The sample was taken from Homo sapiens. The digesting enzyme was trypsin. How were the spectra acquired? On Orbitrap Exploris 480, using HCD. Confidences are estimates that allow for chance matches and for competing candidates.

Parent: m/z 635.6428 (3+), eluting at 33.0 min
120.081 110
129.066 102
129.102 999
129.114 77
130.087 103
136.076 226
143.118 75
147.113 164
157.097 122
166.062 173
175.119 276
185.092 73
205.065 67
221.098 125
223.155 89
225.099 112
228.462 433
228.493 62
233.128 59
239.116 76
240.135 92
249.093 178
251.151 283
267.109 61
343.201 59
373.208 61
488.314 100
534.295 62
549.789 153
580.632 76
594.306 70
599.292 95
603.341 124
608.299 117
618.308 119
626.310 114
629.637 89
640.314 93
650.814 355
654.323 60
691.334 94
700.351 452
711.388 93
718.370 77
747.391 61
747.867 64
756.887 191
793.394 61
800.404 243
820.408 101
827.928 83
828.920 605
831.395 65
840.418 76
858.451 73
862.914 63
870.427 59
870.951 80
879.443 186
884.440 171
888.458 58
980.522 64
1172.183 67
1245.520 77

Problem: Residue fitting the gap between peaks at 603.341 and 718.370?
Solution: It works out to 115.029, which fits aspartate (D) (residue mass 115.027).

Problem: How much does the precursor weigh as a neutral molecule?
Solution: That works out to 1903.907 Da: (m/z − 1.00728) × 3.

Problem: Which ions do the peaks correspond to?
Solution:
- R immonium, 129.114
- y1, 175.119
- b2-CH4SO, 185.092
- a2, 221.098
- b2, 249.093
- y4, 488.314
- y9^2, 549.789
- y5, 603.341
- p-H2O^3, 629.637
- y11^2, 650.814
- y12-H2O^2, 691.334
- y12^2, 700.351
- y6, 718.370
- y13^2, 756.887
- y14^2, 800.404
- y15-NH3^2, 820.408
- y15^2, 828.920
- y16-H2O^2, 870.427
- y16^2, 879.443

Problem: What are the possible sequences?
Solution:
1. M[+15.9949]TGSLVSDRSHDDIVTR (99%)

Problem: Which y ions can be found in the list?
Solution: y1, y4, y5, y6, y9, y11, y12, y13, y14, y15 and y16.

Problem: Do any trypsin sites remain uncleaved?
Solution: The enzyme failed to cut after R9, giving a count of 1.